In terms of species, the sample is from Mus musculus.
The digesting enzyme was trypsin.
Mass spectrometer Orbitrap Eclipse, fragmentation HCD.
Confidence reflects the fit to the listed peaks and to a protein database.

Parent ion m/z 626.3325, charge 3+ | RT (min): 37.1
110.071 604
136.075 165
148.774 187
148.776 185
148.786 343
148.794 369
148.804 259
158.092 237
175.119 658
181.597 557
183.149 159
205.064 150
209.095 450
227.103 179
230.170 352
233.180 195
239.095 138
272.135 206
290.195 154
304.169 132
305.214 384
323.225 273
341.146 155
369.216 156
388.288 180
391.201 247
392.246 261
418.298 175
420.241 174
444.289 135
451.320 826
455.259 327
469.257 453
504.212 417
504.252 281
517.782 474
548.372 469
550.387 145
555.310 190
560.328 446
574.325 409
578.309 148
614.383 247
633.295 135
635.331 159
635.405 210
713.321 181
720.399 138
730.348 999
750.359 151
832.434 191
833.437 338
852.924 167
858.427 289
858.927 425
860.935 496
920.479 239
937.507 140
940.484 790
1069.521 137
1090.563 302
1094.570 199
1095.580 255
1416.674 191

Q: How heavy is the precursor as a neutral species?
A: Applying (m/z − 1.00728) × 3 yields 1875.976 Da.

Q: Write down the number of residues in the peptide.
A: A total of 13 residues.

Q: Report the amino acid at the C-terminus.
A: It is arginine (R).

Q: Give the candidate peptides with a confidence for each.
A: [+304.2071]-RFEAEPLPENTNR
Match confidence: 99%

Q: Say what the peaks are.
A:
y1: 175.12
y4: 504.25
y5: 633.30
y6: 730.35
y8: 940.48
y9: 1069.52
y12: 1416.67
b3²⁺: 369.22
b5: 937.51
b5²⁺: 469.26
b6²⁺: 517.78
b7²⁺: 574.33
y1-NH3: 158.09
y2-NH3: 272.14
y6-NH3: 713.32
b3-NH3: 720.40
b5-NH3: 920.48
internal PEN: 341.15
cleaved tag: 305.21

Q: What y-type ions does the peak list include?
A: y1, y4, y5, y6, y8, y9 and y12.

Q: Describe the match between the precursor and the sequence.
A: The expected m/z is 626.3327, making the error -0.4 ppm.